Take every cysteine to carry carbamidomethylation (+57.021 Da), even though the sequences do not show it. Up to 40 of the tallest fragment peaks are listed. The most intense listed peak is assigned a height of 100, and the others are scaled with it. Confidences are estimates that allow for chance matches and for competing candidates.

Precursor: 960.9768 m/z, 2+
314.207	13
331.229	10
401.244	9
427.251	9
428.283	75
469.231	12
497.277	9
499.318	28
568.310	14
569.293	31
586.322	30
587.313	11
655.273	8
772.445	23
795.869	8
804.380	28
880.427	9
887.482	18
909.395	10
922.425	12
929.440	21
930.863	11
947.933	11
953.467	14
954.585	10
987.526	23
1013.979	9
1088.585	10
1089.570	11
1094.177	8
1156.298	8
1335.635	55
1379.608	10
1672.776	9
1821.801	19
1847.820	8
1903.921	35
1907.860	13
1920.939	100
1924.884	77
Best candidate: TIVSNASCTTNCLAPLAK
Chance of being right: 0.99
Not ruled out: none
Error: -2.8 ppm
Explained intensity: 44%
Bond coverage: 9 of 17
Source protein: Glyceraldehyde-3-phosphate dehydrogenase, testis-specific (Gapdhs, Q64467)
Residues: 249-266
Species: Mus musculus
Neutral mass: 1919.939 Da
Stretches of unproven order: T1-V3, N5-A6, S7-C8, T10-N11, C12-L13, L16-K18
Assignments:
ion	m/z
y3	331.229
y4	428.283
y5	499.318
y7	772.445
y9	987.526
y10	1088.585
y12	1335.635
y15 2+	804.380
b3	314.207
b4	401.244
b6	586.322
y15-NH3 2+	795.869
b5-H2O	497.277
b6-H2O	568.310
b6-NH3	569.293

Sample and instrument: The sample is from Mus musculus. Recorded for this sample: material: sperm from caudal epididymis; time: 8 weeks old; multiplexed genotypes: Tmem232 knockout and wild type. Peptides were produced with trypsin as the protease. Acquired on timsTOF Pro. Multiply charged fragments may be listed at their singly charged m/z, since the data were charge-deconvoluted.